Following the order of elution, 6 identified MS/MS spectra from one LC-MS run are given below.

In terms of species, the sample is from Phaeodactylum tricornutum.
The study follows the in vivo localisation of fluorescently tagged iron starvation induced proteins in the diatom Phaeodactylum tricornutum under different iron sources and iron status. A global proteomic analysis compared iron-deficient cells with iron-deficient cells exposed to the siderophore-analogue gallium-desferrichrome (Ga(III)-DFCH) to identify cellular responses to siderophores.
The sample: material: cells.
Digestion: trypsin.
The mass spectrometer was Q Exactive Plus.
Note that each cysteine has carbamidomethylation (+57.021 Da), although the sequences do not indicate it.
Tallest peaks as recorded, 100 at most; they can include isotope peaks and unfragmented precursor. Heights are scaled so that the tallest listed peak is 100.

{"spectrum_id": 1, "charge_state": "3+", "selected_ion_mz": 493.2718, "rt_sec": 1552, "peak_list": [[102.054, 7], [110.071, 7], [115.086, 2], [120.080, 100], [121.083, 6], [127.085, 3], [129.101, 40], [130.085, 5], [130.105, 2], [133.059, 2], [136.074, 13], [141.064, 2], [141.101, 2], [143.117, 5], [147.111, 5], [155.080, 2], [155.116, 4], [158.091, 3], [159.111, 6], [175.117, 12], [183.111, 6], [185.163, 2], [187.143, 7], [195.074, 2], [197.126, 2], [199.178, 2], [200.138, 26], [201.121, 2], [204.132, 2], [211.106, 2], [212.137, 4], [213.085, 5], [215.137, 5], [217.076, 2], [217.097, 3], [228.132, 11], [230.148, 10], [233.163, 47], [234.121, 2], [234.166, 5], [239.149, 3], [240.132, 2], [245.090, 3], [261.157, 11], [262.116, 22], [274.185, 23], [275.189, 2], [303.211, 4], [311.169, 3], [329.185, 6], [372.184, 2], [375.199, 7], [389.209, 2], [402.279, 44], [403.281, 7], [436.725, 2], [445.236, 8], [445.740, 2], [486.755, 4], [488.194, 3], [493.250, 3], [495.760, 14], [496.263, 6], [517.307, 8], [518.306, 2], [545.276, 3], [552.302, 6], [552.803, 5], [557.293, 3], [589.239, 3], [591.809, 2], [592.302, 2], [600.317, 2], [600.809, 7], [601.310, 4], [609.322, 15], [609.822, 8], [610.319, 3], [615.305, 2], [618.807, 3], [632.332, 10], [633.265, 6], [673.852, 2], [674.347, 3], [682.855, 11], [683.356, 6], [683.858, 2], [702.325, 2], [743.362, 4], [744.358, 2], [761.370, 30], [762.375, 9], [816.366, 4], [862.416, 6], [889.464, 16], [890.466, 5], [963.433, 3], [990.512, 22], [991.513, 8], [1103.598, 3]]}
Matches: {"LFNLTKEDDVRK": "99%"}
Modifications: none
Fragment ions:
imm(E) 102.054
imm(F) 120.080
imm(F) 13C 121.083
y1-H2O 129.101
y1-NH3 130.085
y1-H2O 13C 130.105
y1 147.111
internal LT-CO 187.143
internal LT-H2O 197.126
internal NL-CO 200.138
internal TK-H2O 212.137
internal LT 215.137
internal NL 228.132
internal TK 230.148
a2 233.163
internal FN-CO 234.121
a2 13C 234.166
b2 261.157
internal FN 262.116
y2 303.211
y6-H2O++ 372.184
b3 375.199
y3 402.279
y3 13C 403.281
y7-NH3++ 436.725
y7++ 445.236
y7++ 13C 445.740
y8-H2O++ 486.755
internal KEDD 488.194
y8++ 495.760
y8++ 13C 496.263
y4 517.307
y4 13C 518.306
y9++ 552.302
y9++ 13C 552.803
y10-H2O++ 600.317
y10-NH3++ 600.809
y10-NH3++ 13C 601.310
y10++ 609.322
y10++ 13C 609.822
y10++ 13C2 610.319
y5-NH3 615.305
y5 632.332
y11-H2O++ 673.852
y11-NH3++ 674.347
y11++ 682.855
y11++ 13C 683.356
y11++ 13C2 683.858
y6-H2O 743.362
y6 761.370
y6 13C 762.375
y7 889.464
y7 13C 890.466
y8 990.512
y8 13C 991.513
y9 1103.598

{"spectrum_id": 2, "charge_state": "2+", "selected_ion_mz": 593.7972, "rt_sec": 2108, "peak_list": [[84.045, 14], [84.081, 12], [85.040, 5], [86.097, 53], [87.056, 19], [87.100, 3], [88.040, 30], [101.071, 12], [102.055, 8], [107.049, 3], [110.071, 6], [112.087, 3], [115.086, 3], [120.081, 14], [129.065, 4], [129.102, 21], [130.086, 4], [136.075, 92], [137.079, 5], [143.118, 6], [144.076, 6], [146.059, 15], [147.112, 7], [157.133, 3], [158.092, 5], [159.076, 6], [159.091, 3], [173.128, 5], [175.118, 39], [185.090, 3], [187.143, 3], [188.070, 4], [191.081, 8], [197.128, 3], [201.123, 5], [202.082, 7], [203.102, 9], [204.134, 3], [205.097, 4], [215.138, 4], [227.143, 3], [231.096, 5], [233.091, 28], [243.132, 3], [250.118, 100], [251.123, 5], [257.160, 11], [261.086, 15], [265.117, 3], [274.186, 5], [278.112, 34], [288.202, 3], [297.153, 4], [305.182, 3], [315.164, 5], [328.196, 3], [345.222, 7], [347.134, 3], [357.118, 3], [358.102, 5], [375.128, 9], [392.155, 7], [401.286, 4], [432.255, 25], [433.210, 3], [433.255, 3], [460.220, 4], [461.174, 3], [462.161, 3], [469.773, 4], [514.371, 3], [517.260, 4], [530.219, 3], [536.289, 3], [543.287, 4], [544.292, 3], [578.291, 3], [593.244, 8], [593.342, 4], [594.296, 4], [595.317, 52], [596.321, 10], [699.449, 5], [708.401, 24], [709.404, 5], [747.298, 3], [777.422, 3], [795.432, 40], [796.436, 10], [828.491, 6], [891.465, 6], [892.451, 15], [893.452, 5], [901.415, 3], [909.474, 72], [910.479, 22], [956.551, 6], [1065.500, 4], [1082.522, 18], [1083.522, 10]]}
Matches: {"NYNSLYSAVR": "99%"}
Modifications: none
Fragment ions:
imm(L/I) 86.097
a1 87.056
imm(L/I) 13C 87.100
imm(R-NH3) 112.087
imm(Y) 136.075
imm(Y) 13C 137.079
y1-NH3 158.092
internal SA 159.076
internal SL-CO 173.128
y1 175.118
internal SL 201.123
internal NS 202.082
a2 250.118
a2 13C 251.123
y2-NH3 257.160
b2-NH3 261.086
y2 274.186
b2 278.112
internal NSL-H2O 297.153
internal NSL 315.164
y3-NH3 328.196
y3 345.222
b3-NH3 375.128
b3 392.155
y4 432.255
y4 13C 433.255
b4-H2O 461.174
b4-NH3 462.161
y5-NH3 578.291
y6 708.401
y6 13C 709.404
y7-H2O 777.422
y7 795.432
y7 13C 796.436
y8-H2O 891.465
y8-NH3 892.451
y8-NH3 13C 893.452
y8 909.474
y8 13C 910.479

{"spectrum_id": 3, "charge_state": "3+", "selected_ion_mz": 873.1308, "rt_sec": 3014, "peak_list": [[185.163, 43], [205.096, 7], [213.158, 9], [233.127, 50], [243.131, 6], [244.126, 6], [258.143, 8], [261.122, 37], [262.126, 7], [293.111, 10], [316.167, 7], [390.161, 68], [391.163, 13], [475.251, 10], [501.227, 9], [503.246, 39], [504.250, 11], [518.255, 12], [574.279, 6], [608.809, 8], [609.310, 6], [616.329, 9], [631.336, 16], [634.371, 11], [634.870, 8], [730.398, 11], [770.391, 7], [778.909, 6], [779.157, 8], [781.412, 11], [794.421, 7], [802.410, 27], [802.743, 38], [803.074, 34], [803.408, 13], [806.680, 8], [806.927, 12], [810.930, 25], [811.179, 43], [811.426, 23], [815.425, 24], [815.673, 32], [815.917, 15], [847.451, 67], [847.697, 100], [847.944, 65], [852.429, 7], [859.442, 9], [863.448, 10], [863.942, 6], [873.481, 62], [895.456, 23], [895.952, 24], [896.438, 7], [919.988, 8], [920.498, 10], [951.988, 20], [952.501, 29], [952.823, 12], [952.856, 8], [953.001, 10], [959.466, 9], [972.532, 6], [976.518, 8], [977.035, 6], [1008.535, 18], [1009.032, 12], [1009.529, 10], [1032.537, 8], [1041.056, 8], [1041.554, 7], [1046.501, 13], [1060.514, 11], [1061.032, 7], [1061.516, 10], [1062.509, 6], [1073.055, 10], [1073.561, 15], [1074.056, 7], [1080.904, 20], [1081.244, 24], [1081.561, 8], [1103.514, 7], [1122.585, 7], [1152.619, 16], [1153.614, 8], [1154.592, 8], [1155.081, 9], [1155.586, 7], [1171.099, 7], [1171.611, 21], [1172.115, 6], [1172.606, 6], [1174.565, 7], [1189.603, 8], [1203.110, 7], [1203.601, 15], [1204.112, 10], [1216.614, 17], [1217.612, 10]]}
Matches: {"LVPYEIISDKDKPM(ox)IEVIQNEK": "99%"}
Modifications: oxidation on M14
Fragment ions:
a2 185.163
b2 213.158
y2-H2O 258.143
y5++ 316.167
internal PYE 390.161
internal PYE 13C 391.163
y4-NH3 501.227
internal PYEI 503.246
internal PYEI 13C 504.250
y4 518.255
y10++ 608.809
y10++ 13C 609.310
internal PYEII 616.329
y5 631.336
y6 730.398
y13++ 794.421
y20+++ 802.410
y20+++ 13C 802.743
y20+++ 13C2 803.074
y20+++ 13C3 803.408
y7 859.442
y15-CH4SO++ 863.448
y15-CH4SO++ 13C 863.942
y15++ 895.456
y15++ 13C 895.952
y16-CH4SO++ 919.988
y16++ 951.988
y8 972.532
y17++ 1008.535
y17++ 13C 1009.032
y17++ 13C2 1009.529
y18-CH4SO++ 1041.056
y18-CH4SO++ 13C 1041.554
y18++ 1073.055
y18++ 13C 1073.561
y18++ 13C2 1074.056
y19-CH4SO++ 1122.585
y10-CH4SO 1152.619
y10-CH4SO 13C 1153.614
y19++ 1154.592
b20++ 1171.611
b20++ 13C 1172.115
y20++ 1203.110
y10 1216.614
y10 13C 1217.612

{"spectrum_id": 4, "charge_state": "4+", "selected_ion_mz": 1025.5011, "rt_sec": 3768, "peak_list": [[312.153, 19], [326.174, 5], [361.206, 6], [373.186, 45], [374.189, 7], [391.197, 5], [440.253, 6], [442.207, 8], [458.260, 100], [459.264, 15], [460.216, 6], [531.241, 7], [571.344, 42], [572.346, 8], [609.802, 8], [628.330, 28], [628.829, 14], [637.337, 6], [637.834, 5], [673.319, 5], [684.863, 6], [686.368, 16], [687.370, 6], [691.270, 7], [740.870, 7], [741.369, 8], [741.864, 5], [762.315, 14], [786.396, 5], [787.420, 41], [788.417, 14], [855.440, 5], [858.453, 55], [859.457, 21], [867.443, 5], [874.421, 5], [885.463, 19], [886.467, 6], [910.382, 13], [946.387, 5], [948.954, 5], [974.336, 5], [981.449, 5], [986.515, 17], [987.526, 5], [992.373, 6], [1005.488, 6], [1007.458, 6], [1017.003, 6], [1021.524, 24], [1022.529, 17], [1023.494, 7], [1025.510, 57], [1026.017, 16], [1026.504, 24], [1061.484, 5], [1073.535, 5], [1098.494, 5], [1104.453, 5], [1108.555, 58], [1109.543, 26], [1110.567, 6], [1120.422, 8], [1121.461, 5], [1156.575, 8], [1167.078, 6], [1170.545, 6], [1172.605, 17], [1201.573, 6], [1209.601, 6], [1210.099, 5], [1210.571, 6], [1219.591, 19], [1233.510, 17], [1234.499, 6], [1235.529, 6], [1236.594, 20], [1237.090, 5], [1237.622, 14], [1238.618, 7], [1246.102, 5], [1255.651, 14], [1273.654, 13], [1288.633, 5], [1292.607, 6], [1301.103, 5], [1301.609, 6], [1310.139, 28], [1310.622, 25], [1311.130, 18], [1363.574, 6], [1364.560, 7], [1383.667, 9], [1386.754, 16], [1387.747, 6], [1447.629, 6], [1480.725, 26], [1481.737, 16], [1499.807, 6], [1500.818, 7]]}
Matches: {"VLSDNDKITSVTILQDDACKDSAEPFQSYATDLPDVK": "99%"}
Modifications: only the fixed ones
Fragment ions:
internal PDV 312.153
y3 361.206
internal PFQ 373.186
internal PFQ 13C 374.189
y4-H2O 440.253
y4 458.260
y4 13C 459.264
internal PFQS 460.216
y5 571.344
y5 13C 572.346
y11-H2O++ 609.802
b12-H2O++ 628.330
b12-H2O++ 13C 628.829
b12++ 637.337
b12++ 13C 637.834
b13-H2O++ 684.863
y6 686.368
y6 13C 687.370
y13++ 740.870
y13++ 13C 741.369
y13++ 13C2 741.864
y7 787.420
y7 13C 788.417
y8 858.453
y8 13C 859.457
b8-H2O 867.443
b8 885.463
b8 13C 886.467
b9 986.515
b9 13C 987.526
y9 1021.524
y9 13C 1022.529
b10 1073.535
y10 1108.555
b11 1172.605
b22-NH3++ 1201.573
y11-NH3 1219.591
y11 1236.594
b12-H2O 1255.651
b12 1273.654
b24-H2O++ 1301.103
b24-H2O++ 13C 1301.609
b24++ 1310.139
y12 1383.667
b13 1386.754
b13 13C 1387.747
y13 1480.725
y13 13C 1481.737
b14 1499.807
b14 13C 1500.818

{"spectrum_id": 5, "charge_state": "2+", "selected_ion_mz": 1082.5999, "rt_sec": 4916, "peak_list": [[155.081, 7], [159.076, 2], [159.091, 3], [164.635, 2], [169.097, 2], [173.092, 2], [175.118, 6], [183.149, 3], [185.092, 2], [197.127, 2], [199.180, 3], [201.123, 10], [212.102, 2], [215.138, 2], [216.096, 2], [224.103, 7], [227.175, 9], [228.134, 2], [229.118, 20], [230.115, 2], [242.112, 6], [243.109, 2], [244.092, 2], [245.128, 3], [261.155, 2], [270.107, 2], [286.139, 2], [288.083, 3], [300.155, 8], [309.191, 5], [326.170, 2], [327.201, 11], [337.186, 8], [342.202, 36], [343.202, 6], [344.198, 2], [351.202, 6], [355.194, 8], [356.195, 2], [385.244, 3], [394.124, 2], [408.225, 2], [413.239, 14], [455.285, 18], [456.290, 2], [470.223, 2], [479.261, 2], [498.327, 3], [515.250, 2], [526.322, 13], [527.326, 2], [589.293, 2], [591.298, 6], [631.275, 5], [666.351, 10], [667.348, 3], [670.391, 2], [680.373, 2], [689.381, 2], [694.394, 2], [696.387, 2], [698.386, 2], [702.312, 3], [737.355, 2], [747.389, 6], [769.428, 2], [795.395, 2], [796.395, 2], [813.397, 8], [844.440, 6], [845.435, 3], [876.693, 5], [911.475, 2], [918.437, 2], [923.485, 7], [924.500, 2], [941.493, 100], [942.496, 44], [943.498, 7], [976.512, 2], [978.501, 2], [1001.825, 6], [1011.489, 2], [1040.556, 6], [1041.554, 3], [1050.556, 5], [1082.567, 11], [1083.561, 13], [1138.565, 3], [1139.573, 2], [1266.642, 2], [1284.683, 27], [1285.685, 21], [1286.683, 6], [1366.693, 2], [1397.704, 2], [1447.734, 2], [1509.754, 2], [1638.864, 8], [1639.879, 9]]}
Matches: {"DIILAPGSIPFVPPGVTVDEK": "99%"}
Modifications: none
Fragment ions:
internal PG 155.081
internal AP 169.097
internal VP 197.127
internal II-CO 199.180
a2 201.123
internal PGS-H2O 224.103
internal II 227.175
b2 229.118
internal PGS 242.112
internal PF 245.128
b3 342.202
b3 13C 343.202
internal PFV 344.198
internal VPPG 351.202
internal PGSI 355.194
internal PGSI 13C 356.195
b4 455.285
b4 13C 456.290
a5 498.327
b5 526.322
b5 13C 527.326
y5 591.298
y7 747.389
y8 844.440
y9-H2O 923.485
y9 941.493
y9 13C 942.496
y9 13C2 943.498
y10 1040.556
y10 13C 1041.554
y12 1284.683
y12 13C 1285.685
y12 13C2 1286.683
y16 1638.864
y16 13C 1639.879

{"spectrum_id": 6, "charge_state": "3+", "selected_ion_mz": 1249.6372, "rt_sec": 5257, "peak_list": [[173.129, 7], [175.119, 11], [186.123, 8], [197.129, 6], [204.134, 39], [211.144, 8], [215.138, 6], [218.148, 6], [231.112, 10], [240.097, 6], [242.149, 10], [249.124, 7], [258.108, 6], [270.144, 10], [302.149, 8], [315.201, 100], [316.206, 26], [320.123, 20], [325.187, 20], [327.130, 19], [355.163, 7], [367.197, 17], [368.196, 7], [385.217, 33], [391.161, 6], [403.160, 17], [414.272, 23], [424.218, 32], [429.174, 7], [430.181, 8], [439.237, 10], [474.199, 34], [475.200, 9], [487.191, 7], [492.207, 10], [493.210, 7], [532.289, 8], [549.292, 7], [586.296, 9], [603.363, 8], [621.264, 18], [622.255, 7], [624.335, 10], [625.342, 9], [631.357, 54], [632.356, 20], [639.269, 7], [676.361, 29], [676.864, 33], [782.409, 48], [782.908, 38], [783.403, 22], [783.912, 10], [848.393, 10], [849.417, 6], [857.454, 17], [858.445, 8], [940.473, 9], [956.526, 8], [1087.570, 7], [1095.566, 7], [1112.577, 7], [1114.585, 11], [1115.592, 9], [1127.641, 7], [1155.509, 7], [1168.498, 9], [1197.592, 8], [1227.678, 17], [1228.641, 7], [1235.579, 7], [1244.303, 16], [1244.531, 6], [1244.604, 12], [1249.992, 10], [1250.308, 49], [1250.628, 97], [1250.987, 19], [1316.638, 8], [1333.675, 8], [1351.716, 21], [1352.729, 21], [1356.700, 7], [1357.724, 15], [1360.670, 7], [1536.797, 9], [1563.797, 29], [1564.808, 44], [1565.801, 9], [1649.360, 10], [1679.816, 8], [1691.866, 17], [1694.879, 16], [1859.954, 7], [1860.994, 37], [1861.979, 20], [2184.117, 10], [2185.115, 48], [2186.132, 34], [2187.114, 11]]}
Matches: {"RLDFVPEVSALEQETIQIDPDTRDLLESLGYGK": "90%"}
Modifications: none
Fragment ions:
y2-H2O 186.123
y2 204.134
y3 367.197
b3 385.217
y4 424.218
b4 532.289
b10-NH3++ 549.292
a5 603.363
y6 624.335
b5 631.357
b5 13C 632.356
y12++ 676.361
y12++ 13C 676.864
y14++ 782.409
y14++ 13C 782.908
y14++ 13C2 783.403
b15-NH3++ 849.417
b7 857.454
b8 956.526
b10 1114.585
b10 13C 1115.592
b11 1227.678
y12 1351.716
y12 13C 1352.729
b12 1356.700
y14 1563.797
y14 13C 1564.808
y14 13C2 1565.801
b19 2184.117